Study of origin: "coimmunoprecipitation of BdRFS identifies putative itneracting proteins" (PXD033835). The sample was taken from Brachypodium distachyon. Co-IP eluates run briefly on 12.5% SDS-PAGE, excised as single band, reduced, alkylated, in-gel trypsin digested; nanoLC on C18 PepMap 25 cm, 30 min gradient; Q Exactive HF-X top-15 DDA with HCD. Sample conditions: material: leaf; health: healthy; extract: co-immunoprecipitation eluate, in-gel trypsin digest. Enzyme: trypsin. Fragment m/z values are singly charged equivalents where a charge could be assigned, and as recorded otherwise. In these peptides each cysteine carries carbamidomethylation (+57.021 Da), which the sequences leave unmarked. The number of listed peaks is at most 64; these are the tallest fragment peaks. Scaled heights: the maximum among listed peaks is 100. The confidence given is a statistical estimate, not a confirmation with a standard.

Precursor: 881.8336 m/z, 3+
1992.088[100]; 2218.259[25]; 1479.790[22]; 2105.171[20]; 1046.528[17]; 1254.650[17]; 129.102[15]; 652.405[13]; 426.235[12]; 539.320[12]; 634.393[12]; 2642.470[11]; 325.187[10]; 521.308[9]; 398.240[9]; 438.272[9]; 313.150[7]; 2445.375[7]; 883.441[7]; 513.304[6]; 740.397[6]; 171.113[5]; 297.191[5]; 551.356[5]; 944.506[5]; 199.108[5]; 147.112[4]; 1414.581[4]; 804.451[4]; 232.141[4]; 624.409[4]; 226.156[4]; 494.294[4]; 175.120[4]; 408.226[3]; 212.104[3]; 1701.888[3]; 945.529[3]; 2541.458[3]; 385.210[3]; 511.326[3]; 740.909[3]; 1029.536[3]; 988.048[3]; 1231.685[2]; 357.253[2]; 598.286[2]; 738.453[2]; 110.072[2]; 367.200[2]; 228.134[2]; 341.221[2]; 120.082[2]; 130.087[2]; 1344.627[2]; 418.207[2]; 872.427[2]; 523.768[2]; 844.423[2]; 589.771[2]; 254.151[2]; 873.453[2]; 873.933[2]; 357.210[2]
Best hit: TPGGILLPTSVKPKPQGGEVVAVGEGR, probability 0.90
Modified residues: none
Chemical formula: C117H199N33O36
Calculated mass: 2642.4755 Da
Explained intensity: 75%
Bond coverage: 12 of 26
Protein match: 20 kDa chaperonin, chloroplastic (LOC100829435, I1IQF4)
Taxon: Brachypodium distachyon
Measured neutral mass: 2642.479 Da
Annotation:
m/z 171.113: a2
m/z 175.120: y1
m/z 199.108: b2
m/z 212.104: internal-PGG
m/z 226.156: internal-KP
m/z 228.134: a3
m/z 232.141: y2
m/z 313.150: b4
m/z 325.187: internal-PGGI
m/z 341.221: internal-GGIL
m/z 385.210: y8-NH3^2+
m/z 398.240: a5
m/z 408.226: b5-H2O
m/z 418.207: y4
m/z 426.235: b5
m/z 438.272: internal-PGGIL
m/z 511.326: a6
m/z 513.304: internal-PTSVK
m/z 521.308: b6-H2O
m/z 539.320: b6
m/z 551.356: internal-PGGILL
m/z 624.409: a7
m/z 634.393: b7-H2O
m/z 652.405: b7
m/z 740.397: y15^2+
m/z 804.451: y16^2+
m/z 988.048: y20-NH3^2+
m/z 1029.536: y11
m/z 1254.650: y13
m/z 1479.790: y15
m/z 1992.088: y20
m/z 2105.171: y21
m/z 2218.259: y22
m/z 2445.375: y25